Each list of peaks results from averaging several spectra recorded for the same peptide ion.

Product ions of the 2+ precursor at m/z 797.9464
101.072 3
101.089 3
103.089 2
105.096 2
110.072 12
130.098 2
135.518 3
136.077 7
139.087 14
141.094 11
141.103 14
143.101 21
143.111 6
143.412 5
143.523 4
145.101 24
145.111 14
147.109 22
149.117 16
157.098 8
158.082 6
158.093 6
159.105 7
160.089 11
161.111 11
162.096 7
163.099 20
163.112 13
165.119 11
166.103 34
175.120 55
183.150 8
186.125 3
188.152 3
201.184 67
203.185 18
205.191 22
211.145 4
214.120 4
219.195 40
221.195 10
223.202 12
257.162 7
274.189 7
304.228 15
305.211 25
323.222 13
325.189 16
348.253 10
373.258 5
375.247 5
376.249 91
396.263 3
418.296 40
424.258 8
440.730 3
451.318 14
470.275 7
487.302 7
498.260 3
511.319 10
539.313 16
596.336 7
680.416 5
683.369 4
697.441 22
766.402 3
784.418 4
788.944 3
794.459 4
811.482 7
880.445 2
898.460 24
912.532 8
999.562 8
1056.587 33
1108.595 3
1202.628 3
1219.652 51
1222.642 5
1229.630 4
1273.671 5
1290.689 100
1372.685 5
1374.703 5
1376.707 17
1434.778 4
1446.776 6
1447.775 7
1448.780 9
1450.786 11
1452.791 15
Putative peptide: [iTRAQ8plex]-AYGSTNPINVVR
Chance of being right: 99%
Also possible: none
PTMs: an iTRAQ 8-plex tag on the N-terminus | Monoisotopic mass: 1593.8782 Da | Protein: Small ribosomal subunit protein uS5 (rpsE, P0A7W1) | Protein's organism: Escherichia coli | Residues whose order the peaks leave open: P7-I8
Fragment ions:
immonium Y: 136.077
y(1)-NH3: 158.093
y(1): 175.120
y(2)-NH3: 257.162
y(2): 274.189
whole tag: 305.211
internal-NPI: 325.189
a(1): 348.253
y(3): 373.258
b(1): 376.249
internal-PINV: 424.258
y(4)-NH3: 470.275
y(4): 487.302
a(2): 511.319
b(2): 539.313
b(3): 596.336
y(6)-NH3: 680.416
b(4): 683.369
y(6): 697.441
b(5)-H2O: 766.402
b(5): 784.418
precursor-H2O^2: 788.944
y(7)-NH3: 794.459
y(7): 811.482
b(6)-H2O: 880.445
b(6): 898.460
y(8): 912.532
y(9): 999.562
y(10): 1056.587
b(8): 1108.595
y(11)-NH3: 1202.628
y(11): 1219.652
b(9): 1222.642

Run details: The material is from Escherichia coli. Fragmentation: HCD.